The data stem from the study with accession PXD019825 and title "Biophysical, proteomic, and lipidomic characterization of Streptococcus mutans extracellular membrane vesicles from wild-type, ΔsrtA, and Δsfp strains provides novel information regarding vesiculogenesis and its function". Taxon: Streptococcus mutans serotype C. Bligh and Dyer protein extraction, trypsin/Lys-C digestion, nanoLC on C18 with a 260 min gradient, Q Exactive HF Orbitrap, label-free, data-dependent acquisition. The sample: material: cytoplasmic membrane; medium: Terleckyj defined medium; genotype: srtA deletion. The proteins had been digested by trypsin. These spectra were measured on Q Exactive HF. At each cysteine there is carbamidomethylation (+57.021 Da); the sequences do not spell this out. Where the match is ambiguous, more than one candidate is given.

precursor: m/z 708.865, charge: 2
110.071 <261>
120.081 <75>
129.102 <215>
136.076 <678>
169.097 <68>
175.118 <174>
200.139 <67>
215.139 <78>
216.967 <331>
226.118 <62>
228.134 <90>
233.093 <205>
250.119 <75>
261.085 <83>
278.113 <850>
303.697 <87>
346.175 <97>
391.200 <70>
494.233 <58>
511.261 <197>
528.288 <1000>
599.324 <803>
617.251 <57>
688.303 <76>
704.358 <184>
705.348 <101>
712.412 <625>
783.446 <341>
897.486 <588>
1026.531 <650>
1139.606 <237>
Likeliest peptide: YNIENALAPQQR 0.99
Molecular formula: C61H97N19O20
Theoretical neutral mass: 1415.7157 Da
Source protein: DUF1129 domain-containing protein (IGS65_009185, A0AAX1K249)
Protein's organism: Streptococcus mutans
Neutral mass: 1415.715 Da
Explained peaks:
- 136.076: Imm-Y
- 169.097: internal AP
- 175.118: y1+
- 200.139: internal NI-CO
- 226.118: internal PQ
- 228.134: internal NI
- 250.119: a2+
- 261.085: b2-NH3+
- 278.113: b2+
- 391.200: b3+
- 511.261: y4-NH3+
- 528.288: y4+
- 599.324: y5+
- 617.251: b5-NH3+
- 712.412: y6+
- 783.446: y7+
- 897.486: y8+
- 1026.531: y9+
- 1139.606: y10+